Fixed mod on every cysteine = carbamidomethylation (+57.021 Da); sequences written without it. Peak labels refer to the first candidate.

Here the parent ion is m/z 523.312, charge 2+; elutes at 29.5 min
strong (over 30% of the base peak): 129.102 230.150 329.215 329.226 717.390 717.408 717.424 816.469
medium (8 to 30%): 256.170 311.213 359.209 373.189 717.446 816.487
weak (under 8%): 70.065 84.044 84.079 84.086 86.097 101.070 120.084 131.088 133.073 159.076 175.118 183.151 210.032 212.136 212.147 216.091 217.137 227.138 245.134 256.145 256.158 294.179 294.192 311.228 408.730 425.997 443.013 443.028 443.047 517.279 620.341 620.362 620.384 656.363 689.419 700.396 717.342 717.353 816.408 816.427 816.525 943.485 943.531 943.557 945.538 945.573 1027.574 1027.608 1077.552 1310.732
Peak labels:
immonium P 70.065
immonium Q-NH3 84.044
immonium K-NH3 84.079
immonium Q 101.070
y_1 175.118
b_2-H2O 212.136
b_2 230.150
b_3-H2O 311.213
b_3 329.215
y_6 2+ 359.209
y_5 620.341
y_6 717.408
y_7 816.469
Peptide call: TKVPFQVAR, probable, 90%
Chemical formula: C48H80N14O12
Calculated mass: 1044.6080 Da
Share of listed intensity explained: 38%
Bonds covered: 4 of 8
From protein: Small ribosomal subunit protein uS4 (rpsD, A0ABM9H140)
Protein positions: 147-155
Organism: Streptomyces globisporus
Residues whose order the peaks leave open: T1-K2, F5-A8

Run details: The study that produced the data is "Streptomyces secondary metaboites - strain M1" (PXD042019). The specimen is from Streptomyces globisporus. Mycelium sonicated in ammonium bicarbonate, TCA/acetone precipitation, reduction, alkylation, trypsin/Lys-C digestion; microflow C18 LC (90 min gradient) on TripleTOF 5600, positive ESI, data-dependent acquisition. Conditions of this sample: strain: M1 (rhizosphere isolate); material: mycelium (intracellular proteins); time: 3 days; extract: tryptic/Lys-C peptides of TCA-precipitated protein. Protein digestion was performed with trypsin. These spectra were measured on TripleTOF 5600.